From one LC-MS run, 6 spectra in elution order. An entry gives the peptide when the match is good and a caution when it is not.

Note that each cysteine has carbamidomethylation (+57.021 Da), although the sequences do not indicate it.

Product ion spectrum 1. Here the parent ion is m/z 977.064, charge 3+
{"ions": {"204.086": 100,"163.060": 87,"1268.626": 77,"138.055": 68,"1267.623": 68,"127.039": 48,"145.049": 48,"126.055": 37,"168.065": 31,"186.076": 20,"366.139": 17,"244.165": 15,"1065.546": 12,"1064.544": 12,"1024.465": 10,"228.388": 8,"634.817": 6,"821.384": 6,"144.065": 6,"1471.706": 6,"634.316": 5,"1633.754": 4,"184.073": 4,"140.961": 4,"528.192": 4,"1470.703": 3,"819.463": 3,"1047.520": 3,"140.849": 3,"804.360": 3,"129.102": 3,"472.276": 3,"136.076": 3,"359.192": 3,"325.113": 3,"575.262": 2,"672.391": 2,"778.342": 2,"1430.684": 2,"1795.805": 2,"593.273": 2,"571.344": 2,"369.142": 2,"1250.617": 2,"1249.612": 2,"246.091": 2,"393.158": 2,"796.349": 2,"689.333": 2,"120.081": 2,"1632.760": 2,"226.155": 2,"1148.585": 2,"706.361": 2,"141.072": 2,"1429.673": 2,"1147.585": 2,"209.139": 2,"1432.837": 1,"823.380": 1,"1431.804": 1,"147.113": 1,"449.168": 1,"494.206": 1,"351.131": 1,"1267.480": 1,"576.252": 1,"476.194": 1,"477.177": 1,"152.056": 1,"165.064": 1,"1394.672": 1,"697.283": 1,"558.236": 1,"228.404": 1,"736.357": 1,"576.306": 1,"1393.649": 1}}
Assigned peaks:
147.113	y1 +K
244.165	y2 +P
359.192	y3 +D
472.276	y4 +L
571.344	y5 +V
672.391	y6 +T
819.463	y7 +F
246.091	b2 +MN
393.158	b3 +F
494.206	b4 +T
593.273	b5 +V
706.361	b6 +L
821.384	b7 +D
129.102	y1-H2O
226.155	y2-H2O
476.194	b4-H2O
477.177	b4-NH3
575.262	b5-H2O
576.252	b5-NH3
689.333	b6-NH3
804.360	b7-NH3
138.055	HexNAc fragment
144.065	HexNAc fragment
168.065	HexNAc-2H2O
186.076	HexNAc-H2O
204.086	HexNAc
366.139	HexHexNAc
528.192	Hex2HexNAc
634.316	Y1^2+
1064.544	Y0
1267.623	Y1
1470.703	Y2
1632.760	Y3
120.081	F immonium
634.817	Y1^2+ 13C
1065.546	Y0 13C
1268.626	Y1 13C
1471.706	Y2 13C
Peptide call: MN(+1864.63)FTVLDPK
Chance of being right: 0.90

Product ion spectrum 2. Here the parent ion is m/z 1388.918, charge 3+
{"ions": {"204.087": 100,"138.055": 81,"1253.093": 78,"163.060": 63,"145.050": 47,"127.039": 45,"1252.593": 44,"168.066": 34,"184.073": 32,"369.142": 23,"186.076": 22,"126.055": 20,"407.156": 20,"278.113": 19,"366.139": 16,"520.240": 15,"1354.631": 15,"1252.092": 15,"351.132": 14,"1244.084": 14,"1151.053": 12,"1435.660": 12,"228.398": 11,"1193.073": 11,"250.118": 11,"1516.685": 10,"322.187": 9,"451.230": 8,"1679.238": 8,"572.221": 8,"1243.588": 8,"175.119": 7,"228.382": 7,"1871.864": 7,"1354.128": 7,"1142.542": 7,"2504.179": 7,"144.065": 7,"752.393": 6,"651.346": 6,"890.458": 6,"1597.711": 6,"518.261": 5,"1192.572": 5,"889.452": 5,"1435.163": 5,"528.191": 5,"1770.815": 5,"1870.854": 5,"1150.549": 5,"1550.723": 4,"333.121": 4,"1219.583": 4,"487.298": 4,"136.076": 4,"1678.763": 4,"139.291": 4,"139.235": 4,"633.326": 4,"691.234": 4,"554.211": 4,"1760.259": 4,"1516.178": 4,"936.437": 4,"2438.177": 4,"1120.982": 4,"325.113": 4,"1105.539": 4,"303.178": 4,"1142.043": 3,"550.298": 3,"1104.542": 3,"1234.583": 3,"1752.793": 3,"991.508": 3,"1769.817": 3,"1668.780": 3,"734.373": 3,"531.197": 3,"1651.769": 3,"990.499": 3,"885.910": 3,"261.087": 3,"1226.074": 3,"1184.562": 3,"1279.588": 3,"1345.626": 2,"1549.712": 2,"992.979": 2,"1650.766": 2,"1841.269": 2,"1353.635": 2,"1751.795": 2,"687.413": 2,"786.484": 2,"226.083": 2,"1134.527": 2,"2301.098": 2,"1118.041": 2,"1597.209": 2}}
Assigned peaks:
175.119	y1 +R
322.187	y2 +F
451.230	y3 +E
550.298	y4 +V
651.346	y5 +T
752.393	y6 +T
889.452	y7 +H
990.499	y8 +T
1104.542	y9 +N
278.113	b2 +NY
407.156	b3 +E
520.240	b4 +L
633.326	b5 +I
734.373	b6 +T
1549.712	y13-NH3
261.087	b2-NH3
250.118	a2
138.055	HexNAc fragment
144.065	HexNAc fragment
168.066	HexNAc-2H2O
186.076	HexNAc-H2O
204.087	HexNAc
366.139	HexHexNAc
528.191	Hex2HexNAc
1150.549	Y0^2+
1252.092	Y1^2+
1353.635	Y2^2+
136.076	Y immonium
890.458	y7 13C
991.508	y8 13C
1105.539	y9 13C
1354.128	Y2^2+ 13C
1354.631	Y2^2+ 13C2
1550.723	y13-NH3 13C
Peptide call: NYELITGYQN(+1864.63)NTHTTVEFR
Chance of being right: 0.90

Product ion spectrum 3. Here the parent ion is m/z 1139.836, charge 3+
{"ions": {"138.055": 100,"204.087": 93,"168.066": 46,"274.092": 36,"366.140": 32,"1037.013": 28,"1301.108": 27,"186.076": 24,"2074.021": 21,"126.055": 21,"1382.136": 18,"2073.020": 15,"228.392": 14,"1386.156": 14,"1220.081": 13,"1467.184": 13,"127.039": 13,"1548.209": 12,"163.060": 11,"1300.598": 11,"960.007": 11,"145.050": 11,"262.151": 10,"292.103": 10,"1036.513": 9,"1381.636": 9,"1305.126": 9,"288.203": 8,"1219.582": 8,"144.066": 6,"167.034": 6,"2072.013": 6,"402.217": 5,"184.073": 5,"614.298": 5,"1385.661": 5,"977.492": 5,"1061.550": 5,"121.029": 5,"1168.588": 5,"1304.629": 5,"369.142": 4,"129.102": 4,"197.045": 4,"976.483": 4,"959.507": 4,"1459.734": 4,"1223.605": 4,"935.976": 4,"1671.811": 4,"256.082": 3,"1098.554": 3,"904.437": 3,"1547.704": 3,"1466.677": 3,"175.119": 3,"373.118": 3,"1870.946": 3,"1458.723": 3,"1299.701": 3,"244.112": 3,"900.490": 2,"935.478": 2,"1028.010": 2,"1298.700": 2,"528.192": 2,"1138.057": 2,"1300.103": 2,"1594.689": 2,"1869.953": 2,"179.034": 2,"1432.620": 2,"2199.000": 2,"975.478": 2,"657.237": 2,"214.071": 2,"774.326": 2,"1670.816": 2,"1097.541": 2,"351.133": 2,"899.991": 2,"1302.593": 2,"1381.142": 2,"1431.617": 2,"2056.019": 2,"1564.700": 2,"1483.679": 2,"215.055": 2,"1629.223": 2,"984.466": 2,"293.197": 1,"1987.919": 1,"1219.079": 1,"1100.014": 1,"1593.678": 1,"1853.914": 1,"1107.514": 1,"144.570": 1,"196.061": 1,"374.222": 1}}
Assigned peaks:
175.119	y1 +R
262.151	y2 +S
402.217	b3 +KLC
614.298	b5 +PD
774.326	b6 +C
984.466	b8 +PL
1097.541	b9 +L
1168.588	b10 +A
374.222	a3
138.055	HexNAc fragment
144.066	HexNAc fragment
168.066	HexNAc-2H2O
186.076	HexNAc-H2O
204.087	HexNAc
274.092	NeuAc-H2O
292.103	NeuAc
366.140	HexHexNAc
528.192	Hex2HexNAc
657.237	HexHexNAcNeuAc
1036.513	Y1^2+
1138.057	Y2^2+
1219.079	Y3^2+
1300.103	Y4^2+
1381.142	Y5^2+
2072.013	Y1
373.118	internal-CPD
Peptide call: KLCPDCPLLAPLN(+1548.54)DSR
Chance of being right: 0.90

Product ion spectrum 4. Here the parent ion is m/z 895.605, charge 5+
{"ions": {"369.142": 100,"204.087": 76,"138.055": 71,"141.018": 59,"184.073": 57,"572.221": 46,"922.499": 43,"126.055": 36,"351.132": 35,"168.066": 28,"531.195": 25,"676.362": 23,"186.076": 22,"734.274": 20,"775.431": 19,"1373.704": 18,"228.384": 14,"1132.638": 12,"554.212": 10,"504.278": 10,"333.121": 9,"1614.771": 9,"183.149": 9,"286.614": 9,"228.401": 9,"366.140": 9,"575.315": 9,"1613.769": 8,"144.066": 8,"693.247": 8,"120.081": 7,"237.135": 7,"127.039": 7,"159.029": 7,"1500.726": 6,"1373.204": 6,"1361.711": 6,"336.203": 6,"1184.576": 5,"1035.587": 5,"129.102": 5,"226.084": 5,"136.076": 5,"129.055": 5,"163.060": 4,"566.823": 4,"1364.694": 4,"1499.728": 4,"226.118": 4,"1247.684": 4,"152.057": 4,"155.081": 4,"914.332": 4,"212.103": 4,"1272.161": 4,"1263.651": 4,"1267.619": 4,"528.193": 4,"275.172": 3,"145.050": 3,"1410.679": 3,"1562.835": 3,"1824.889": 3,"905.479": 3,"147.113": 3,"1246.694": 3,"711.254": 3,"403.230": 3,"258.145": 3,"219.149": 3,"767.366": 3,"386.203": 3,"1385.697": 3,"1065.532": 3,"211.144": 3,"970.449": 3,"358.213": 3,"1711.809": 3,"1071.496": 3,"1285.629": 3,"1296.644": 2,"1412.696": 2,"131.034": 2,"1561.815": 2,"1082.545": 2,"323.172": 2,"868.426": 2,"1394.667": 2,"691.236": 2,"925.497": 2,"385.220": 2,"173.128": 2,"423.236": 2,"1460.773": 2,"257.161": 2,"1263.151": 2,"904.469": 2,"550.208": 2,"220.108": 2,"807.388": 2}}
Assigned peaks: -
Peptide call: no reliable match

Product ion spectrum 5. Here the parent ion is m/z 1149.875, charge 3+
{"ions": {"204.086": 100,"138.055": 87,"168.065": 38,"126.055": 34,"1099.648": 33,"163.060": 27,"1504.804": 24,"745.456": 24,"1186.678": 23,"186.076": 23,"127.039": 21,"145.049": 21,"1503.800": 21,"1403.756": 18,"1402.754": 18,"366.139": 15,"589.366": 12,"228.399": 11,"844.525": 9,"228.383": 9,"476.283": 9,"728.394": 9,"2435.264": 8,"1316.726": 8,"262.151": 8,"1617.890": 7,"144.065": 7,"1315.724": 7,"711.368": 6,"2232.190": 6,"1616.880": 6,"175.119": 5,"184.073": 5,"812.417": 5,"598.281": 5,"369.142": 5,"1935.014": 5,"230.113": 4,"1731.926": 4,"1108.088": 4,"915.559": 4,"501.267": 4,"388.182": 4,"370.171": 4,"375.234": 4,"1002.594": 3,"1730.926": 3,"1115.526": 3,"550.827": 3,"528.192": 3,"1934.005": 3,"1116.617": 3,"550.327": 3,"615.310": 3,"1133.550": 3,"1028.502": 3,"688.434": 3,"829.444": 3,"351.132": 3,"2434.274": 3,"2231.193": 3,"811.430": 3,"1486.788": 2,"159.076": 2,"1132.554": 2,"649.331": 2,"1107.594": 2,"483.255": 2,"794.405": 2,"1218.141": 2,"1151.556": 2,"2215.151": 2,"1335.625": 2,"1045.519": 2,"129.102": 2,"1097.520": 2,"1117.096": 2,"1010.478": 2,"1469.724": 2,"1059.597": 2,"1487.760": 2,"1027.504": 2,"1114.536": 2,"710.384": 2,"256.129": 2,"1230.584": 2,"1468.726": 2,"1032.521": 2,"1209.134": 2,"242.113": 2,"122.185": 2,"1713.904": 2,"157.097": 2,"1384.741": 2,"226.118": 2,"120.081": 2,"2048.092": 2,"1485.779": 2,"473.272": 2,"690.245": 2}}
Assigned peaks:
175.119	y1 +R
262.151	y2 +S
375.234	y3 +L
476.283	y4 +T
589.366	y5 +L
688.434	y6 +V
745.456	y7 +G
844.525	y8 +V
915.559	y9 +A
1002.594	y10 +S
1099.648	y11 +P
550.327	y11^2+
1186.678	y12 +S
1315.724	y13 +E
1402.754	y14 +S
1503.800	y15 +T
1616.880	y16 +L
1730.926	y17 +N
159.076	b2 +SA
388.182	b4 +TQ
501.267	b5 +L
615.310	b6 +N
728.394	b7 +L
829.444	b8 +T
1045.519	b10 +SE
1132.554	b11 +S
1384.741	y14-H2O
1485.779	y15-H2O
1713.904	y17-NH3
242.113	b3-H2O
370.171	b4-H2O
483.255	b5-H2O
598.281	b6-NH3
710.384	b7-H2O
711.368	b7-NH3
811.430	b8-H2O
812.417	b8-NH3
1027.504	b10-H2O
1114.536	b11-H2O
1115.526	b11-NH3
1468.726	b15-H2O
1469.724	b15-NH3
473.272	a5
138.055	HexNAc fragment
144.065	HexNAc fragment
168.065	HexNAc-2H2O
186.076	HexNAc-H2O
204.086	HexNAc
366.139	HexHexNAc
528.192	Hex2HexNAc
2231.193	Y0
2434.274	Y1
129.102	internal-VG-CO
157.097	internal-VG
230.113	internal-TQ
256.129	internal-PSA
550.827	y11^2+ 13C
1133.550	b11 13C
1316.726	y13 13C
1403.756	y14 13C
1486.788	y15-H2O 13C
1504.804	y15 13C
1617.890	y16 13C
1731.926	y17 13C
2232.190	Y0 13C
Peptide call: SATQLN(+1216.42)LTSESPSAVGVLTLSR
Chance of being right: 0.90

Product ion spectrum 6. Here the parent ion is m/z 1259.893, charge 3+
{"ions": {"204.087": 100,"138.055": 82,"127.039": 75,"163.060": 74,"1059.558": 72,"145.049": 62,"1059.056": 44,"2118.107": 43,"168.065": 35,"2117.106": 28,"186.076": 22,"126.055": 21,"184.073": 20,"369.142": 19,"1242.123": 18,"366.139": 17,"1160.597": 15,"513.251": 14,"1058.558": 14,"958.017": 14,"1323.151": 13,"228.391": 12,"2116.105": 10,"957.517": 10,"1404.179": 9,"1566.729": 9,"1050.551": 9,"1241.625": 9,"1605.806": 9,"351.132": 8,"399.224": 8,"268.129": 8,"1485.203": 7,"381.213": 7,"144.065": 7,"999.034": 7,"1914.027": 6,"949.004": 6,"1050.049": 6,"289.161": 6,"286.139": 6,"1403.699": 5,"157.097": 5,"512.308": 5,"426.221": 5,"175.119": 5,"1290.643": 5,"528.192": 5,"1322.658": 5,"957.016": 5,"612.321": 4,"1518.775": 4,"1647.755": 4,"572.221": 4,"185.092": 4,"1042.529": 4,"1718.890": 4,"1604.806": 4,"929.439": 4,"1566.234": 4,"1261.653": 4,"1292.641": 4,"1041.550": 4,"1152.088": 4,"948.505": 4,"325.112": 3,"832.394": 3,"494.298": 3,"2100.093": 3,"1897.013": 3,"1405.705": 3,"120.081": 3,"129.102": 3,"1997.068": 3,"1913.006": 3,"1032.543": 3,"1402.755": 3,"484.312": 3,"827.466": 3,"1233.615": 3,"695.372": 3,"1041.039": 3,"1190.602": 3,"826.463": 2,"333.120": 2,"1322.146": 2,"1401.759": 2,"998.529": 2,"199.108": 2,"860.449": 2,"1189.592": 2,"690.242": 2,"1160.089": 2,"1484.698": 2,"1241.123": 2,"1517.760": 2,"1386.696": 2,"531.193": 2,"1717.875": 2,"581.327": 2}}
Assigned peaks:
175.119	y1 +R
289.161	y2 +N
426.221	y3 +H
513.251	y4 +S
612.321	y5 +V
185.092	b2 +SP
286.139	b3 +T
399.224	b4 +L
512.308	b5 +L
826.463	b8 +SNL
268.129	b3-H2O
381.213	b4-H2O
494.298	b5-H2O
581.327	b6-H2O
695.372	b7-H2O
157.097	a2
484.312	a5
138.055	HexNAc fragment
144.065	HexNAc fragment
168.065	HexNAc-2H2O
186.076	HexNAc-H2O
204.087	HexNAc
366.139	HexHexNAc
528.192	Hex2HexNAc
957.016	Y0^2+
1058.558	Y1^2+
1160.089	Y2^2+
1241.123	Y3^2+
1322.146	Y4^2+
1913.006	Y0
2116.105	Y1
120.081	F immonium
957.517	Y0^2+ 13C
958.017	Y0^2+ 13C2
1322.658	Y4^2+ 13C
1323.151	Y4^2+ 13C2
Peptide call: SPTLLSNLTFLNVSHNR with an N-glycan of composition HexNAc2Hex9 (+1864.634 Da) (unlocalised)
Chance of being right: 0.90

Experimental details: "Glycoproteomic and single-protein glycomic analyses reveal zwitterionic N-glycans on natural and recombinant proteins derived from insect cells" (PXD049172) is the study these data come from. Organisms in this study: Spodoptera frugiperda and Trichoplusia ni. Qualitative glycoproteomic survey of the native N-glycoproteome of insect cell lines used for recombinant protein production, looking for non-human glycan features such as phosphorylcholine and glucuronic acid. Whole-cell tryptic digests were enriched for glycopeptides by ion-pairing HILIC, and individual fractions were analysed by LC-MS/MS. These runs are fractions of a single pooled Sf9 sample. Sf9 cells grown 4 days in plain IPL-41 medium, lysed in urea, reduced, alkylated and trypsin-digested; C18-SPE cleanup, then IP-HILIC (TSK-Amide 80) glycopeptide fractionation; data-dependent nanoLC-ESI-MS/MS on an Orbitrap Exploris 480. The peptides result from digestion with trypsin. Instrument for these spectra: Orbitrap Exploris 480.